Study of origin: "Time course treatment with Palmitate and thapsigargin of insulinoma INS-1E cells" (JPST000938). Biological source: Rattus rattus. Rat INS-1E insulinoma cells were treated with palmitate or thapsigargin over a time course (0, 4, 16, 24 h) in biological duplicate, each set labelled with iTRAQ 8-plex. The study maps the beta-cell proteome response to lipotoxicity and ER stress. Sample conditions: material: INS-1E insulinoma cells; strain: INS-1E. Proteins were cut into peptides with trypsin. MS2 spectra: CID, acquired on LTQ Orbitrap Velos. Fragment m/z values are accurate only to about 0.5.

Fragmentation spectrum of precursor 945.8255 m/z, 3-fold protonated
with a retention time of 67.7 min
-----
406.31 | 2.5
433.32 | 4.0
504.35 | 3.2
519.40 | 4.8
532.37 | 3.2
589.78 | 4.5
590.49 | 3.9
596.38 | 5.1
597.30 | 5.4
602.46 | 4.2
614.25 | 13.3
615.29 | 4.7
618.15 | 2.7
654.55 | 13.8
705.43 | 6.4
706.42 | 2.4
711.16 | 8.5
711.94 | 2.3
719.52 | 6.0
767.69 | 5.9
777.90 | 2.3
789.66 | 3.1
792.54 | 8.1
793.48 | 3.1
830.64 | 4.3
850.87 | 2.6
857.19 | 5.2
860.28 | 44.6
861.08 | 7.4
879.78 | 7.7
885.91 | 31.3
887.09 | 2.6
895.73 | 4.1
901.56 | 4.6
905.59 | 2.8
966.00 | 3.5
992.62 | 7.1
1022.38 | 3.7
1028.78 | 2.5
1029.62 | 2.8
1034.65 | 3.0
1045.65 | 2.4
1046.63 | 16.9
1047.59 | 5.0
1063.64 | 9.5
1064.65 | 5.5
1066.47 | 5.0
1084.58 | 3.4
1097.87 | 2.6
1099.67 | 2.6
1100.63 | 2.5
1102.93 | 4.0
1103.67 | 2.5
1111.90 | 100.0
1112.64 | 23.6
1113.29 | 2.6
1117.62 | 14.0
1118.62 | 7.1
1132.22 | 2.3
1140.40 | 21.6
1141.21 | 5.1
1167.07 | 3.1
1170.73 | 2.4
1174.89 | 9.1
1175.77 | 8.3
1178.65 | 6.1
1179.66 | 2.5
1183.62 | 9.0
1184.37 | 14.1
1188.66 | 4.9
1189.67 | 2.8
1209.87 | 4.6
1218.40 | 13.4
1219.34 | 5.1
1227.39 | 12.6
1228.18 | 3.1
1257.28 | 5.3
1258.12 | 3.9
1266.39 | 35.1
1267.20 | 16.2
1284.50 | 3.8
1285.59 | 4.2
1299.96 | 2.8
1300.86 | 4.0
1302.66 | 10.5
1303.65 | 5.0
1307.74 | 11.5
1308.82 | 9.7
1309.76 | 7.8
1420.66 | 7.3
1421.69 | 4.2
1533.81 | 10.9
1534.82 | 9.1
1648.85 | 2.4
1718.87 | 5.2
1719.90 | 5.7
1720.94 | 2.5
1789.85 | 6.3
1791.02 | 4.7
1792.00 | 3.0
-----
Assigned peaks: b1 = 406.31; b2 = 519.40; b3 = 590.49; y6-NH3 = 597.30; y6 = 614.25; y6 13C = 615.29; b9 2+ = 654.55; b10 2+ = 711.16; b4 = 719.52; b13 2+ = 860.28; b6 = 992.62; b7-H2O = 1045.65; y7 = 1046.63; y7 13C = 1047.59; b7 = 1063.64; b7 13C = 1064.65; y8-H2O = 1099.67; b15 2+ = 1111.90; y8 = 1117.62; y8 13C = 1118.62; b16 2+ = 1140.40; y9-H2O = 1170.73; b17-H2O 2+ = 1174.89; b8 = 1178.65; b8 13C = 1179.66; b17 2+ = 1183.62; y9 = 1188.66; y9 13C = 1189.67; b18-H2O 2+ = 1218.40; b18 2+ = 1227.39; y10 = 1302.66; y10 13C = 1303.65; b9 = 1307.74; b9 13C = 1308.82; b11 = 1533.81; b11 13C = 1534.82; b13 = 1718.87; b13 13C = 1719.90
Proposed peptide: (itraq8)-TIAEC(cam)LADELINAAK(itraq8)GSSNSY
Match probability: 99%
Mods: an iTRAQ 8-plex tag on the N-terminus, carbamidomethylation on C5 and an iTRAQ 8-plex tag on K15
Precursor error: -1.2 ppm
Backbone bonds with an ion: 17 of 20
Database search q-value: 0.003
Measured neutral mass: 2834.455 Da
Cleavage: one end was not made by the enzyme
Order not fixed by the main ion series: C5-L6, N19-Y21